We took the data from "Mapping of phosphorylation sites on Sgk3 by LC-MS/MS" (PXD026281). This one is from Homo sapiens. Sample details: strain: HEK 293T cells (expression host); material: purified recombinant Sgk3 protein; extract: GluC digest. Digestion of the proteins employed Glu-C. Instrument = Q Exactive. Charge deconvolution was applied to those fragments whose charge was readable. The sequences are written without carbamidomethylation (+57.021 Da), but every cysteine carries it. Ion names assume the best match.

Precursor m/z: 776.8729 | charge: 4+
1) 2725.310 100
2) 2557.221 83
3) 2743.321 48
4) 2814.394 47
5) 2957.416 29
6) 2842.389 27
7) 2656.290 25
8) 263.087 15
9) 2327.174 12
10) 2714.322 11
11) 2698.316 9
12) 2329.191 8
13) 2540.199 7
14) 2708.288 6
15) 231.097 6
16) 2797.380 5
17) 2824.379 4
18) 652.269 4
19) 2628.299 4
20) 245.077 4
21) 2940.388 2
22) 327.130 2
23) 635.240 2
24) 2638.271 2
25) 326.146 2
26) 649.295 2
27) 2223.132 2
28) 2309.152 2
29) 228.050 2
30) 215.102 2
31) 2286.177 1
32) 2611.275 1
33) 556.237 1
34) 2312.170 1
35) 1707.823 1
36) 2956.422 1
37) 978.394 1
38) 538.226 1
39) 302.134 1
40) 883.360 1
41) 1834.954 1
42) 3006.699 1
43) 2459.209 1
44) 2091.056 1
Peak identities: 263.087 (y2), 1707.823 (b14), 2091.056 (b18), 2557.221 (b22), 2656.290 (b23), 2743.321 (b24), 2842.389 (b25), 2957.416 (b26), 245.077 (y2-H2O), 2540.199 (b22-NH3), 2638.271 (b23-H2O), 2725.310 (b24-H2O), 2824.379 (b25-H2O), 2940.388 (b26-NH3), 2628.299 (a23), 2814.394 (a25), 215.102 (int DV), 302.134 (int DVS)
Possible peptides:
- GYRAQHSQHRTPCKGGIRYSTDVSVDE: strong, 90%
Elemental formula: C129H202N44O44S
Explained intensity: 82%
Cleavages seen: 7 of 26
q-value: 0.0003
Precursor neutral mass: 3103.462 Da
Residues the ladder does not order: G1-K14, G15-R18, Y19-D22